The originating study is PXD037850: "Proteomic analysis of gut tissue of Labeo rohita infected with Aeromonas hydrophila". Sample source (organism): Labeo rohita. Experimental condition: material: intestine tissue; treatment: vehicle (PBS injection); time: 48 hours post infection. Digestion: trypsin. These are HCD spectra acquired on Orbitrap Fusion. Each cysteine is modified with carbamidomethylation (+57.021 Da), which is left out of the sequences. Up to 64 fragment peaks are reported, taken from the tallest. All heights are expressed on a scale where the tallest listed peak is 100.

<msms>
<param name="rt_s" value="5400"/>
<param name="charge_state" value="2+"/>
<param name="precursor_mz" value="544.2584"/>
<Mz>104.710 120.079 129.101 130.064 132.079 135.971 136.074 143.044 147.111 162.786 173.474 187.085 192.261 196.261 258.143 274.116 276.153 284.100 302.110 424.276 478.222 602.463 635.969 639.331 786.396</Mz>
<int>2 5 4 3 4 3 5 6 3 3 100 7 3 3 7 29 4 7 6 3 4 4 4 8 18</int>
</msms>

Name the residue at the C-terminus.
It is lysine (K).

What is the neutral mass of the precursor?
1086.502 Da, i.e. (m/z − 1.00728) × 2.

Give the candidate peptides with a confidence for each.
DWFSYLEK 99%

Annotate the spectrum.
120.08 (F immonium), 129.10 (y1-H2O), 136.07 (Y immonium), 147.11 (y1), 258.14 (y2-H2O), 274.12 (a2), 276.15 (y2), 284.10 (b2-H2O), 302.11 (b2), 478.22 (y7-NH3²⁺), 639.33 (y5), 786.40 (y6)

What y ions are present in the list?
y1, y2, y5 and y6.

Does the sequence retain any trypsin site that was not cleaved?
No missed sites.

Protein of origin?
Astrocytic phosphoprotein PEA-15 (ROHU_004223, A0A498NPD4), residues 164 to 171 (shared; other genes: 1).